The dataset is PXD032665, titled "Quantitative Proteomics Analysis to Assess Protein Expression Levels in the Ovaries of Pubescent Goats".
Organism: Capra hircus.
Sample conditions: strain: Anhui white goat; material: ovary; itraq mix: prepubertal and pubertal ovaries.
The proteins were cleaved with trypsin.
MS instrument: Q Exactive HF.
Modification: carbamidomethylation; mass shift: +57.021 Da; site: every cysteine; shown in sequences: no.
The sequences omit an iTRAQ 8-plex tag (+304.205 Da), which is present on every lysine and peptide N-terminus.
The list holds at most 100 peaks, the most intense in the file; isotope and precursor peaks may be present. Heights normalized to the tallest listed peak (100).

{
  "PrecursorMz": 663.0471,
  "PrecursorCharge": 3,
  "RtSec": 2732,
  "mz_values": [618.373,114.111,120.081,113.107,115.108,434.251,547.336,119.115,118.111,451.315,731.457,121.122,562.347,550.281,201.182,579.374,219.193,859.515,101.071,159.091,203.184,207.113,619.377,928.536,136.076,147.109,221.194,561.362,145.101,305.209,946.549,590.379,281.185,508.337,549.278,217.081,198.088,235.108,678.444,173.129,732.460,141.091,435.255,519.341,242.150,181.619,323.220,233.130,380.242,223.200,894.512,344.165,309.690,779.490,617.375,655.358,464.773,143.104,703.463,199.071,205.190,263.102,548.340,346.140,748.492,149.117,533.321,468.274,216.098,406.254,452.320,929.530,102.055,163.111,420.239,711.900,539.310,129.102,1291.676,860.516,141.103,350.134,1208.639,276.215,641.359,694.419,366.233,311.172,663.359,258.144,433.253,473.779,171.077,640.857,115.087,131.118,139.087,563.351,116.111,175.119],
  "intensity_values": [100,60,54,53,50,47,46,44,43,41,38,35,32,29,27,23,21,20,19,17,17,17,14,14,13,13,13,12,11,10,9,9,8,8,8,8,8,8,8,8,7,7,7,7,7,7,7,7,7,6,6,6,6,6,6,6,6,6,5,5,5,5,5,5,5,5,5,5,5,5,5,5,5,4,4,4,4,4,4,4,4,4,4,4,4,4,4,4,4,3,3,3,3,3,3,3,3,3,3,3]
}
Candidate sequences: {"ELALQSFDTVQK": "99%"}
Molecular formula: C75[13C]14H147N21[15N]2O27; Theoretical neutral mass: 1986.1247 Da; Error: -2.6 ppm; Neutral mass: 1986.119 Da
Peak annotations: imm(Q) at 101.07, imm(E) at 102.06, tag reporter at 113.11, tag reporter at 114.11, tag reporter at 115.11, tag reporter at 116.11, tag reporter at 118.11, tag reporter at 119.12, tag reporter at 121.12, int(QS-H2O) at 198.09, int(DT-H2O) at 199.07, int(SF-CO) at 207.11, int(QS) at 216.10, int(DT) at 217.08, int(SF) at 235.11, int(LQ) at 242.15, int(FD) at 263.10, tag ion at 305.21, int(SFD) at 350.13, a1 at 406.25, b1 at 434.25, b1 isotope at 435.26, y1 at 451.32, y1 isotope at 452.32, a2 at 519.34, b2 at 547.34, b2 isotope at 548.34, y2-H2O at 561.36, y2-NH3 at 562.35, y2-NH3 isotope at 563.35, y2 at 579.37, a3 at 590.38, b3 at 618.37, b3 isotope at 619.38, y3 at 678.44, a4 at 703.46, y10-H2O++ at 711.90, b4 at 731.46, b4 isotope at 732.46, y4 at 779.49, b5 at 859.52, b5 isotope at 860.52, y5 at 894.51, b6-H2O at 928.54, b6 at 946.55, b8 at 1208.64, b9-H2O at 1291.68